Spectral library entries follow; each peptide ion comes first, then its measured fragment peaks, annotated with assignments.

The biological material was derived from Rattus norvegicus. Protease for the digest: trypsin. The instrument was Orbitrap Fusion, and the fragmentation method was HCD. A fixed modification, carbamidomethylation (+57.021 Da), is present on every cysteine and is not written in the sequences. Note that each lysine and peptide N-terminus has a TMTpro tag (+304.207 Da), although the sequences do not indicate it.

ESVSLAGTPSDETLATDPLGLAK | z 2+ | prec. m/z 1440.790
136.076	19	?
138.055	22	?
173.149	30	?
173.496	20	?
173.501	140	?
175.156	17	?
179.170	19	?
183.149	49	int. PL-CO
185.092	18	int. PS
187.144	17	?
211.144	22	int. PL
230.170	235	?
232.177	33	?
233.180	83	?
268.165	63	int. PLG
282.109	18	int. PSD-H2O
300.119	44	int. PSD
305.214	200	cleaved tag
328.114	17	?
353.255	32	?
376.252	33	?
381.250	35	int. PLGL
388.288	90	?
401.166	25	int. TPSD
406.262	110	a1
424.291	18	?
429.161	96	int. PSDE
434.257	470	b1
450.318	31	?
451.320	732	y1
452.286	26	int. PLGLA
493.294	45	a2
503.278	40	b2-H2O
512.198	71	?
521.289	372	b2
521.354	20	?
522.357	539	y2
523.320	37	?
530.209	52	int. PSDET
552.367	25	?
592.362	223	a3
598.391	30	?
602.347	83	b3-H2O
615.298	25	?
620.357	392	b3
623.404	19	?
625.282	32	?
635.440	149	y3
643.292	41	int. PSDETL
670.265	24	?
670.425	18	?
673.436	40	?
679.394	44	a4
686.336	18	?
689.378	140	b4-H2O
691.459	18	?
692.462	426	y4
696.320	25	?
706.386	18	?
707.389	551	b4
714.330	29	?
742.463	28	?
744.472	20	?
746.478	21	?
747.480	39	?
752.446	18	?
774.468	24	?
783.353	20	?
792.478	112	a5
797.370	17	?
802.463	186	b5-H2O
805.547	50	y5
820.473	380	b5
854.476	25	?
863.513	26	a6
873.498	18	b6-H2O
884.588	52	?
890.507	18	?
891.510	377	b6
901.598	27	?
902.599	999	y6
930.404	41	?
948.531	211	b7
1003.571	30	?
1005.555	46	?
1017.625	99	y7
1021.585	109	a8
1031.569	94	b8-H2O
1049.579	319	b8
1118.673	83	y8
1189.711	65	y9
1190.713	76	y9 isotope
1302.793	27	y10
1348.689	25	b11
1349.693	32	b11 isotope
1404.843	20	?
1831.999	29	y15
1832.999	36	y15 isotope
1961.958	19	?
1979.993	18	?
Probability: 99%

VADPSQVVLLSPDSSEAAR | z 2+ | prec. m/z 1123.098
173.500	229	?
175.119	67	y1
211.144	29	?
230.170	217	?
232.177	62	?
233.180	112	?
248.194	41	?
305.214	323	cleaved tag
310.212	103	?
317.193	33	y3
333.201	28	?
362.235	31	?
364.250	48	?
374.237	32	?
376.288	103	a1
388.287	50	?
390.304	34	?
392.246	502	?
399.186	29	?
404.283	249	b1
409.281	42	?
423.591	28	?
434.256	29	?
451.320	228	?
451.750	38	?
461.305	32	?
475.320	105	b2
502.331	46	?
508.341	192	?
530.326	133	?
533.267	28	y5
538.352	85	?
556.592	28	?
560.374	34	?
574.388	36	?
589.343	31	?
590.347	570	b3
590.373	47	?
602.383	200	?
615.414	52	?
619.374	44	?
620.299	286	y6
636.399	45	?
639.400	131	?
643.409	101	?
673.456	55	?
701.452	290	?
722.425	32	?
723.432	313	?
744.459	37	?
760.383	48	?
772.453	175	?
800.520	270	?
802.365	31	?
810.010	39	?
810.508	49	?
813.649	31	?
818.016	95	?
818.517	999	?
823.960	28	?
832.380	57	y8
836.516	142	?
841.460	42	?
854.375	28	?
866.980	72	?
902.490	48	b6
903.492	95	?
913.605	187	?
919.232	29	?
919.409	107	y9
935.584	136	?
942.504	52	?
963.429	27	?
974.562	32	?
980.548	104	?
982.627	33	?
1000.637	33	?
1001.557	53	b7
1002.560	81	?
1013.545	50	?
1033.493	44	?
1034.652	42	?
1100.625	56	b8
1114.091	41	p-H2O 2+
1128.697	68	?
1145.579	43	y11
1212.148	30	?
1213.707	60	b9
1243.631	64	?
1244.788	180	?
1406.866	33	?
1473.743	40	?
1475.890	53	?
1476.892	84	?
1478.900	101	?
1566.390	29	?
1635.018	29	?
1636.027	511	?
1655.858	238	y16
1691.799	33	?
Probability: 99%

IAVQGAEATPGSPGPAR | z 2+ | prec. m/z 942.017
155.081	35	int. PG
169.097	30	int. PA
173.500	228	?
175.119	184	y1
179.170	32	?
186.076	40	?
230.170	376	?
232.177	85	?
233.180	167	?
242.114	41	int. PGS
248.194	69	?
255.145	30	?
274.092	65	?
283.176	58	?
295.176	40	?
304.211	31	?
304.230	51	?
305.214	591	cleaved tag
323.171	59	int. PGPA
323.204	30	?
326.182	74	y3-NH3
340.198	78	?
343.209	59	y3
383.204	58	y4-NH3
388.288	118	?
390.303	587	a1
400.230	47	y4
417.295	35	?
418.298	999	b1
422.765	43	?
427.231	31	?
437.251	108	?
451.319	450	?
461.340	67	a2
480.256	263	y5-NH3
489.335	859	b2
497.283	245	y5
560.408	127	a3
566.304	37	y6-H2O
567.287	34	y6-NH3
584.315	85	y6
588.404	488	b3
605.430	59	?
614.382	97	?
626.036	35	?
627.309	36	?
636.346	35	?
638.375	50	?
638.876	57	?
641.334	44	y7
645.400	34	?
651.317	33	?
678.356	64	?
688.467	43	a4
713.349	46	?
716.462	292	b4
721.362	187	y8-NH3
727.467	173	?
738.389	504	y8
763.229	32	?
773.484	78	b5
789.857	30	?
816.526	32	a6
822.411	33	y9-NH3
839.436	143	y9
844.518	94	b6
854.237	35	?
866.448	37	?
910.473	340	y10
924.501	56	?
928.553	32	?
933.011	70	p-H2O 2+
948.551	37	?
973.562	134	b7
1004.414	32	?
1011.588	34	?
1039.515	109	y11
1044.600	154	b8
1110.554	99	y12
1145.648	126	b9
1149.563	31	y13-H2O
1167.574	387	y13
1277.624	57	y14-H2O
1278.607	131	y14-NH3
1295.633	289	y14
1394.703	286	y15
1421.717	55	?
1465.738	501	y16
1578.809	33	?
1650.855	55	?
1653.873	97	?
1677.882	43	?
1679.875	39	?
1683.890	41	?
1704.869	34	?
1705.869	54	?
1721.893	176	?
1722.895	479	?
1725.905	255	?
1727.912	381	?
Probability: 99%

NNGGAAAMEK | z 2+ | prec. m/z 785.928
166.911	56	?
173.150	108	?
173.498	262	?
173.502	153	?
175.119	103	?
179.170	95	?
230.170	999	?
232.177	187	?
233.180	372	?
248.194	88	?
272.172	57	?
276.216	52	?
305.215	460	cleaved tag
323.225	166	?
348.257	228	?
360.555	51	?
388.288	260	?
391.262	143	a1
392.247	68	?
409.187	61	?
419.257	798	b1
433.273	190	?
450.317	51	?
451.320	985	y1
458.122	60	?
464.361	53	?
477.920	62	?
481.911	53	?
505.304	111	a2
518.325	63	?
520.340	136	?
533.300	390	b2
547.744	51	?
562.352	64	y2-H2O
573.294	57	b3-NH3
580.362	566	y2
590.322	190	b3
593.809	166	?
619.349	68	a4
621.304	71	?
628.322	55	?
634.385	67	?
647.343	409	b4
662.886	87	?
663.387	951	?
690.385	234	a5
695.863	340	?
705.384	88	?
711.403	507	y3
718.380	803	b5
737.392	105	?
737.893	397	?
753.402	92	?
754.401	132	?
761.423	123	a6
772.390	145	b6-NH3
777.416	297	p-NH3 2+
782.440	463	y4
789.417	757	b6
806.434	97	?
816.414	60	?
832.459	64	a7
849.476	105	?
853.477	278	y5
860.454	762	b7
879.383	61	?
893.503	75	?
924.516	88	y6
933.411	61	?
959.567	65	?
964.494	56	?
981.536	171	y7
991.495	303	b8
1011.030	56	?
1038.557	238	y8
1093.645	53	?
1094.459	65	?
1120.536	316	b9
1132.946	51	?
1134.592	72	y9-H2O
1138.548	107	?
1152.551	108	?
1152.613	71	?
1164.634	78	?
1313.646	83	?
1314.644	86	?
1319.656	92	?
1353.686	59	?
1392.693	110	?
1393.691	174	?
1396.698	151	?
1398.707	208	?
1409.713	446	?
1410.714	539	?
1410.801	78	?
1413.724	410	?
1414.729	454	?
1414.816	78	?
1415.731	610	?
1415.816	92	?
Probability: 99%